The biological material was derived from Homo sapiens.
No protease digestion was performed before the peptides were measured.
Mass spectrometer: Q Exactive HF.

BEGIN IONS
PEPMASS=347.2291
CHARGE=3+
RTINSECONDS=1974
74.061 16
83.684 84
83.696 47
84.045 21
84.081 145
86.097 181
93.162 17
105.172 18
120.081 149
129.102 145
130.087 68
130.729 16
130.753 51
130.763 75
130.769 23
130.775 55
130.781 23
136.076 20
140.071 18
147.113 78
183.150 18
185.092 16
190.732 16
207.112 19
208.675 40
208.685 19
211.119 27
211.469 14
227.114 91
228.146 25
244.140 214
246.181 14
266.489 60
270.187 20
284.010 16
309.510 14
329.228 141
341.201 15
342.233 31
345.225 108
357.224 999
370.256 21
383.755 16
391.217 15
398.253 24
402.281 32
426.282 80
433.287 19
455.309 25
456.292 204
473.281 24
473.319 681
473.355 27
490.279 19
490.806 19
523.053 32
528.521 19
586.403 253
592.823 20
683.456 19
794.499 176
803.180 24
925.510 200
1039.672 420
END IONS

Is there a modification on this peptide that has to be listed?
No modification to report.

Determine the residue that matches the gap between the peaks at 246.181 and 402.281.
The gap amounts to 156.100; the matching residue is arginine (R) at residue mass 156.101.

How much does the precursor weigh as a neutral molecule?
The calculation (m/z − 1.00728) × 3 returns 1038.665 Da.

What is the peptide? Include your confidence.
#1 SRLPLARVK (99%)

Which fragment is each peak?
y1++ 74.061, immonium K-NH3 84.081, immonium L/I 86.097, y1-H2O+ 129.102, y1-NH3+ 130.087, y1+ 147.113, b2-NH3+ 227.114, internal-AR 228.146, b2+ 244.140, y2+ 246.181, a3+ 329.228, y6++ 342.233, b3+ 357.224, y3+ 402.281, y4-H2O+ 455.309, y4-NH3+ 456.292, y4+ 473.319, y5+ 586.403, y6+ 683.456, b7+ 794.499, p+ 1039.672